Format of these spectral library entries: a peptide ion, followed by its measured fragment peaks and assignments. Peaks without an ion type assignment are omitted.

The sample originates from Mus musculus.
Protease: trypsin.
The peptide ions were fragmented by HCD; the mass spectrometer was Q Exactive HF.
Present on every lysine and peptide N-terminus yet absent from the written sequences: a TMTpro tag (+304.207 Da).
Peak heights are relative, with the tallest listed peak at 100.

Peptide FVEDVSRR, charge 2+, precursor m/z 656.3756
112.088  9 "imm R-NH3"; 157.109  5 "y1-H2O"; 158.093  6 "y1-NH3"; 175.120  100 "y1"; 305.215  10 "cleaved tag"; 343.211  6 "int VSR";
424.290  6 "a1"; 452.285  14 "b1"; 499.312  5 "y4-H2O"; 500.297  13 "y4-NH3"; 517.323  16 "y4"; 551.355  8 "b2";
569.318  8 "b7++"; 615.324  5 "y5-NH3"; 632.350  7 "y5"; 647.370  12 "prec-H2O++"; 647.862  19 "prec-NH3++"; 680.399  9 "b3";
795.426  37 "b4"; 894.495  9 "b5"; 1137.636  10 "b7"
Est. probability: 99%

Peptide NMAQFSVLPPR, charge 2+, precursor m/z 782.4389
112.088  15 "imm R-NH3"; 120.081  18 "imm F"; 175.120  100 "y1"; 255.146  18 "y2-NH3"; 305.215  70 "cleaved tag"; 352.199  80 "y3-NH3";
369.226  98 "y3"; 419.258  18 "b1"; 482.310  18 "y4"; 550.302  18 "b2"; 621.338  38 "b3"; 668.411  12 "y6";
749.397  64 "b4"; 815.476  11 "y7"; 896.469  14 "b5"; 943.540  31 "y8"; 965.484  31 "b6-H2O"; 983.499  39 "b6";
1014.576  35 "y9"; 1064.556  32 "b7-H2O"; 1145.618  31 "y10"
Est. probability: 99%

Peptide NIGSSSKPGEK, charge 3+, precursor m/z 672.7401
305.215  40 "cleaved tag"; 419.259  36 "b1"; 451.322  27 "y1"; 504.349  5 "a2"; 532.345  13 "b2"; 589.367  11 "b3";
641.888  21 "b7++"; 676.398  11 "b4"; 714.424  4 "y8++"; 734.441  100 "y4"; 742.936  5 "y9++"; 763.431  5 "b5";
850.462  11 "b6"
Est. probability: 99%

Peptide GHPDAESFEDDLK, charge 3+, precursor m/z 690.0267
120.081  7 "imm F"; 213.088  16 "int PD"; 284.125  13 "int PDA"; 305.216  15 "cleaved tag"; 356.192  48 "b4++"; 362.237  15 "b1";
391.712  48 "b5++"; 413.168  12 "int PDAE"; 451.321  80 "y1"; 456.232  37 "b6++"; 471.302  51 "a2"; 490.743  46 "b7-H2O++";
499.297  100 "b2"; 499.748  15 "b7++"; 564.407  42 "y2"; 679.433  9 "y3"; 794.461  29 "y4"; 923.505  11 "y5"
Est. probability: 99%

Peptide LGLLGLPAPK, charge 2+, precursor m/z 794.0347
305.216  11 "cleaved tag"; 390.305  13 "a1"; 418.300  23 "b1"; 451.323  8 "y1"; 475.322  22 "b2"; 548.376  100 "y2";
560.412  17 "a3"; 588.407  33 "b3"; 619.414  4 "y3"; 673.497  2 "a4"; 701.493  22 "b4"; 716.468  71 "y4";
758.514  53 "b5"; 829.553  6 "y5"; 843.604  10 "a6"; 871.599  34 "b6"; 886.575  8 "y6"; 1039.689  3 "b8"
Est. probability: 99%